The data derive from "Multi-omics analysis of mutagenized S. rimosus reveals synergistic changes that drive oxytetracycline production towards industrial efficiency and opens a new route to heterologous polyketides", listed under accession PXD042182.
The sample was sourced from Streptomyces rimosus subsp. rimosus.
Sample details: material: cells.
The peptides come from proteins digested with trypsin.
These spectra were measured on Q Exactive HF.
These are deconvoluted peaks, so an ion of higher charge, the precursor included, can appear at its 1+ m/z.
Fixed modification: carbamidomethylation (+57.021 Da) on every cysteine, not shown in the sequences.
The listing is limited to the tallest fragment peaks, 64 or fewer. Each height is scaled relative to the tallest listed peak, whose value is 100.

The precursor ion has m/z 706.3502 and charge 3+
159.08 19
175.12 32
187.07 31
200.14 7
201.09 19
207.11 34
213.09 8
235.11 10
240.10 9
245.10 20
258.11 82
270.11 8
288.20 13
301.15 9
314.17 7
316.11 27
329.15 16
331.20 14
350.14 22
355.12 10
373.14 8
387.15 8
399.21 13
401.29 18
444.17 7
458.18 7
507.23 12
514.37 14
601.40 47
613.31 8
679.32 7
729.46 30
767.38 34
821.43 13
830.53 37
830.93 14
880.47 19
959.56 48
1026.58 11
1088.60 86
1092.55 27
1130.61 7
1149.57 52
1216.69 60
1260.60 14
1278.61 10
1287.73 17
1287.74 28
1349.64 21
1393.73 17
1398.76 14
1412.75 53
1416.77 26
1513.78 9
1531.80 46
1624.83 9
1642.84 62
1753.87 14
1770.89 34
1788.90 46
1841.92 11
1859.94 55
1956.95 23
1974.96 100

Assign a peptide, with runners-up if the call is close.
AADAEQDEAKEETQSLLLR
Confidence in the match: 99%

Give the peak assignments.
1974.96 is y17+, 1088.60 is y9+, 258.11 is b3+, 1642.84 is y14-NH3+, 1216.69 is y10+, 1859.94 is y16+, 959.56 is y8+, 601.40 is y5+, 1788.90 is y15+, 1531.80 is y13+, 1770.89 is y15-H2O+, 175.12 is y1+, 187.07 is internal AD, 729.46 is y6+, 316.11 is internal DAE, 1416.77 is y12+, 1956.95 is y17-H2O+, 201.09 is internal AE, 159.08 is internal AD-CO, 401.29 is y3+, 1287.73 is y11+, 329.15 is b4+, 1398.76 is y12-H2O+, 514.37 is y4+, 821.43 is y14-H2O++, 288.20 is y2+, 1841.92 is y16-H2O+, 355.12 is internal EQD-H2O, 301.15 is a4+, 240.10 is b3-H2O+, 1513.78 is y13-H2O+, 387.15 is internal ADAE, 373.14 is internal EQD, 200.14 is internal AK, 444.17 is internal DAEQ

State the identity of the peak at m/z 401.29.
m/z 401.29 is due to y3+, that is, the last 3 residues (LLR), charge 1+.